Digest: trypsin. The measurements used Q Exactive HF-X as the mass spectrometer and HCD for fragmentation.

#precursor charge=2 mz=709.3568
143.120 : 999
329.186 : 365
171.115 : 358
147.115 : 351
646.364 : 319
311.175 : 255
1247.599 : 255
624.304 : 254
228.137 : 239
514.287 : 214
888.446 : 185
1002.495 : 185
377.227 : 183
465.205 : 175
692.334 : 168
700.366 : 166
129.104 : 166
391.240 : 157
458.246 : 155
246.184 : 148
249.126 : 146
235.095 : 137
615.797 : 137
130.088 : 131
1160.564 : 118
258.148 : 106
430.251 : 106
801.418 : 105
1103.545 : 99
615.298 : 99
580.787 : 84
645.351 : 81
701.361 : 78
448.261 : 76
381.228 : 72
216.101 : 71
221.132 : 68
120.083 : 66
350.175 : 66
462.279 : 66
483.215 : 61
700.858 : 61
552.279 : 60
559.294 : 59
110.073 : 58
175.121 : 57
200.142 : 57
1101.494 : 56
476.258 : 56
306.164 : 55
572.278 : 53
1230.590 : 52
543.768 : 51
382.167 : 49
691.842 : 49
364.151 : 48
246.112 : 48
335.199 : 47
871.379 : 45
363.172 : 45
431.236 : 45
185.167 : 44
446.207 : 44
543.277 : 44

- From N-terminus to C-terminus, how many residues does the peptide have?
  The peptide is 13 residues long.

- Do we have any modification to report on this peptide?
  None to report.

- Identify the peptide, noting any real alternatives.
  GISGTNSTWHMVK, 0.99

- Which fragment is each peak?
  a2 at 143.120 | b2 at 171.115 | y1 at 147.115 | y11 at 1247.599 | y11^2+ at 624.304 | y4 at 514.287 | y7 at 888.446 | y8 at 1002.495 | y3 at 377.227 | y5 at 700.366 | y1-H2O at 129.104 | y2 at 246.184 | y11-H2O^2+ isotope at 615.797 | y1-NH3 at 130.088 | y10 at 1160.564 | b3 at 258.148 | y6 at 801.418 | y9 at 1103.545 | y11-H2O^2+ at 615.298 | y10^2+ at 580.787 | TN internal at 216.101 | y9^2+ at 552.279 | imm. H at 110.073 | y10-NH3^2+ at 572.278 | y9-NH3^2+ at 543.768 | SGT internal at 246.112

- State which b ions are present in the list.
  b2 and b3.

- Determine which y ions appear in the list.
  y1, y2, y3, y4, y5, y6, y7, y8, y9, y10 and y11.